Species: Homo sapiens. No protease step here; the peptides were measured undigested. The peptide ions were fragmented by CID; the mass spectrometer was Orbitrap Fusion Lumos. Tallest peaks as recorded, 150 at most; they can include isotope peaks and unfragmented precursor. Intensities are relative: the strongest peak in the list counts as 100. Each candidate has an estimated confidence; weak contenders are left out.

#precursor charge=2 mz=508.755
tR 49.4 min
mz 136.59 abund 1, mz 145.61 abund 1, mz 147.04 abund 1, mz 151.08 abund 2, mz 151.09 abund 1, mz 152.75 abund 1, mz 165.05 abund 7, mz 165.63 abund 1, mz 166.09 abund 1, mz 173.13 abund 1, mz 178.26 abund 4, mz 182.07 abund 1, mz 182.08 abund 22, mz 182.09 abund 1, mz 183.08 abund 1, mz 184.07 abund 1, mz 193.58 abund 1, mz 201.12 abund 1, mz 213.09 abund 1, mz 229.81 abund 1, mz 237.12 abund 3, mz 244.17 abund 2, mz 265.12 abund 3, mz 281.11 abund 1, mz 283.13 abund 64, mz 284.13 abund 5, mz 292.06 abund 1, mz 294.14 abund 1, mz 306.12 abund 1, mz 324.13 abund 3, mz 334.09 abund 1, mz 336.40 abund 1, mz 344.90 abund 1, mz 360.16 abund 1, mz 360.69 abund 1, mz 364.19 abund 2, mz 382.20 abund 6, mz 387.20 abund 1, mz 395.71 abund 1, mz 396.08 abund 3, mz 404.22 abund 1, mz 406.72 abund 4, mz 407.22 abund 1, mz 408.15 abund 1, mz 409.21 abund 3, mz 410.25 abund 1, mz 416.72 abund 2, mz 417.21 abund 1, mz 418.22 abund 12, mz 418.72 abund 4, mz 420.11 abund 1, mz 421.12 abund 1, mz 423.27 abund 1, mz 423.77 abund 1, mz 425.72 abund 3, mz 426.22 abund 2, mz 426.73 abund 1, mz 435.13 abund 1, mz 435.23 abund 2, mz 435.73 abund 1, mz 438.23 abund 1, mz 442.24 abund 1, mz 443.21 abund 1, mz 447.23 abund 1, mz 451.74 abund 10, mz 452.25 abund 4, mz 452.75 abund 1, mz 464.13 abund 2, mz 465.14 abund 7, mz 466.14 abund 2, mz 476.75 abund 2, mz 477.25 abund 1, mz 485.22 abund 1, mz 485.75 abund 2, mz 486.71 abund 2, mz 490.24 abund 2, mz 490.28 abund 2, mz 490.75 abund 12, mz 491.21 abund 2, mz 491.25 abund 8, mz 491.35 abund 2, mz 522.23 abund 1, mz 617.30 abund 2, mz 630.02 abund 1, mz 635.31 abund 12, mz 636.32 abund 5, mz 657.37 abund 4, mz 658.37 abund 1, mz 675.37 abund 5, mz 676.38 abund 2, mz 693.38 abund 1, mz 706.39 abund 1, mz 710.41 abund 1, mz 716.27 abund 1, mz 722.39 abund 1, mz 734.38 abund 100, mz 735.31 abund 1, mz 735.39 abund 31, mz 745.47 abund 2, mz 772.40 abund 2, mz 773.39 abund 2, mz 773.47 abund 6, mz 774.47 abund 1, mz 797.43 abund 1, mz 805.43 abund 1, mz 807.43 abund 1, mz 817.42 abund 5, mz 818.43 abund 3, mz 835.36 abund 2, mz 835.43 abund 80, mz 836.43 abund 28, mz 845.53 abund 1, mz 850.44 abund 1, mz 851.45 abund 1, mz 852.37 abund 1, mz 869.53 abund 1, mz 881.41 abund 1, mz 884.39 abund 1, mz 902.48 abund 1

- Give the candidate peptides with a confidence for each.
  DAHPTLVTY, very strong, 99%

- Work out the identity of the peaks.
  734.38 is b7+, 835.43 is b8+, 283.13 is y2+, 735.39 is b7+ isotope, 836.43 is b8+ isotope, 182.08 is y1+, 418.22 is b8++, 635.31 is b6+, 382.20 is y3+, 817.42 is b8-H2O+, 675.37 is y6-H2O+, 284.13 is y2+ isotope, 636.32 is b6+ isotope, 418.72 is b8++ isotope, 406.72 is y7-H2O++, 818.43 is b8-H2O+ isotope, 265.12 is y2-H2O+, 324.13 is b3+, 409.21 is b8-H2O++, 676.38 is y6-H2O+ isotope, 364.19 is y3-H2O+, 617.30 is b6-H2O+, 201.12 is internal-VT, 407.22 is y7-H2O++ isotope, 183.08 is y1+ isotope, 306.12 is b3-H2O+, 693.38 is y6+, 522.23 is b5+, 706.39 is a7+, 442.24 is y8-H2O++, 173.13 is internal-VT-CO, 807.43 is a8+

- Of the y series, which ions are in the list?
  y1, y2, y3 and y6.

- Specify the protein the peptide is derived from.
  N(6)-adenosine-methyltransferase catalytic subunit METTL3 (METTL3, Q86U44), residues 139 to 147.

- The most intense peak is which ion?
  Ion b7+ is the peak at m/z 734.38: the first 7 residues (DAHPTLV), charge 1+.